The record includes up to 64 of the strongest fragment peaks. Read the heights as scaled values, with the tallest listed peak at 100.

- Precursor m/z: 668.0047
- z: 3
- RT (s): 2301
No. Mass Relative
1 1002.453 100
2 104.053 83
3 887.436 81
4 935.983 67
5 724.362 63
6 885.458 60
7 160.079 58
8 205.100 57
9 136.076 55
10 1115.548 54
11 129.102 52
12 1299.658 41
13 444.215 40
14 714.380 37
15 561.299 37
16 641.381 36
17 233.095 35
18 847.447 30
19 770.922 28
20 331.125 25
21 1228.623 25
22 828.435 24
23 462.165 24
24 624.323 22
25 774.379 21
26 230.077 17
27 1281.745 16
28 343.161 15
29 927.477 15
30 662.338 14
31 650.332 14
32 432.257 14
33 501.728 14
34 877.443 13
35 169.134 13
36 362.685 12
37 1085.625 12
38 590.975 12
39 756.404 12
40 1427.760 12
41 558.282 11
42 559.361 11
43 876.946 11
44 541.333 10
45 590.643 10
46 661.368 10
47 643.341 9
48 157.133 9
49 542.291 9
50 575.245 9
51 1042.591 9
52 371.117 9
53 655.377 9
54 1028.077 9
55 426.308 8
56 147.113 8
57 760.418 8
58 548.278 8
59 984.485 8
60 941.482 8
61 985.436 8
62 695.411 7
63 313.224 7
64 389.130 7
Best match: MTNDIKALIDYYEREK
Reliability: 99%
Modified residues: none | Bond coverage: 13 of 15 | From protein: Transcription termination/antitermination protein NusA (nusA, B2UQQ4)
Matched peaks:
ion	m/z
Imm-M	104.053
y1-H2O	129.102
Imm-Y	136.076
y1	147.113
a2	205.100
internal ND	230.077
b2	233.095
internal IKA	313.224
internal TND	331.125
internal NDI	343.161
y5^2	362.685
internal IKAL	426.308
y3	432.257
y6^2	444.215
b4	462.165
y7^2	501.728
y4	561.299
b5	575.245
y14^3	590.643
y14^3 isotope	590.975
y15^3	624.323
y10^2	650.332
y11^2	714.380
y5	724.362
y12^2	770.922
b7	774.379
y13^2	828.435
y14-NH3^2	876.946
y14-NH3^2 isotope	877.443
y14^2	885.458
y15^2	935.983
y7	1002.453
y9	1228.623
y10	1299.658
y11	1427.760

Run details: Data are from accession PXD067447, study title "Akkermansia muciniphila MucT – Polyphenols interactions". The sample was prepared from Akkermansia muciniphila ATCC BAA-835. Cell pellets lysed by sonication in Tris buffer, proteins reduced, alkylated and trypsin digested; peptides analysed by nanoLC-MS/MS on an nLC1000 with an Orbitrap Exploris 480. Conditions of this sample: strain: MucT (ATCC BAA-835); material: cells; medium: basal medium; treatment: vehicle control; time: 12 h. Digest: trypsin. Fragmentation by HCD; spectra measured on Orbitrap Exploris 480.